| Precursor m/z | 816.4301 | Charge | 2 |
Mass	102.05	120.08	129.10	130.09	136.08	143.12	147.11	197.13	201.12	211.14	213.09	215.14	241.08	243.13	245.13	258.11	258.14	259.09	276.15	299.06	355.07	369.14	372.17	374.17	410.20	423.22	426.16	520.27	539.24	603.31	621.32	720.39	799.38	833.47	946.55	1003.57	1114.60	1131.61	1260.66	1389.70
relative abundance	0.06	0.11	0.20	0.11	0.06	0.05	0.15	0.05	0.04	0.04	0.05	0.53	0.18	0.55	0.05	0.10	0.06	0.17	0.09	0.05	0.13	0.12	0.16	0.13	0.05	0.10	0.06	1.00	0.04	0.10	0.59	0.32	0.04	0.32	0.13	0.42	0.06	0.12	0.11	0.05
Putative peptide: LEEEQGLLVTPFEK (99%)
Modifications: none
Molecular formula: C74H118N16O25
Precursor mass error: +0.1 ppm
Cleavages seen: 11 of 13
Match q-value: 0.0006
Measured neutral mass: 1630.846 Da
Annotation: 102.05 [imm(E)] | 120.08 [imm(F)] | 129.10 [y1-H2O] | 130.09 [y1-NH3] | 147.11 [y1] | 201.12 [VT internal] | 215.14 [a2] | 241.08 [EE-H2O internal] | 243.13 [b2] | 245.13 [PF internal] | 258.11 [EQ internal] | 258.14 [y2-H2O] | 259.09 [EE internal] | 276.15 [y2] | 372.17 [b3] | 374.17 [PFE internal] | 423.22 [y3] | 520.27 [y4] | 603.31 [y5-H2O] | 621.32 [y5] | 720.39 [y6] | 799.38 [b7] | 833.47 [y7] | 946.55 [y8] | 1003.57 [y9] | 1114.60 [y10-NH3] | 1389.70 [y12]

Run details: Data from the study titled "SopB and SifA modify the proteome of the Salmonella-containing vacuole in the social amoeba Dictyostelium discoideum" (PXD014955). The study's record names Dictyostelium discoideum and Salmonella enterica subsp. enterica serovar Typhimurium str. 14028S. Sample details: fraction: gel slice 4. The digestion used trypsin. MS instrument: Q Exactive | fragmentation: HCD.